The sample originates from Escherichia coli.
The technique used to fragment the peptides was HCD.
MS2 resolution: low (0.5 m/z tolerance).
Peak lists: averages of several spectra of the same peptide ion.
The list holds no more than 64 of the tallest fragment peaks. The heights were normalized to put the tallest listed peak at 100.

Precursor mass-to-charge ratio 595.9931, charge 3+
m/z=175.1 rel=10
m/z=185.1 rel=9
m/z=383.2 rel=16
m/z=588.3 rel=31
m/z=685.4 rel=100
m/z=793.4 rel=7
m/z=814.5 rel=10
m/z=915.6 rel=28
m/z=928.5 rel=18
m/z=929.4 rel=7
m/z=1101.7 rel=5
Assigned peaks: y1 (175.1), y5 (588.3), y6 (685.4), y9 (928.5), y15++ (793.4), b9 (915.6), b11 (1101.7), y9 13C (929.4)
Proposed peptide: SIKPGVEFGVSPAGVWR
Match confidence: high
Mods: none | Formula: C83H128N22O22 | Monoisotopic mass: 1784.9574 Da | Explained intensity: 85% | Backbone bonds with an ion: 6 of 16 | Protein match: Glycosyl hydrolase DigH (digH, P64426)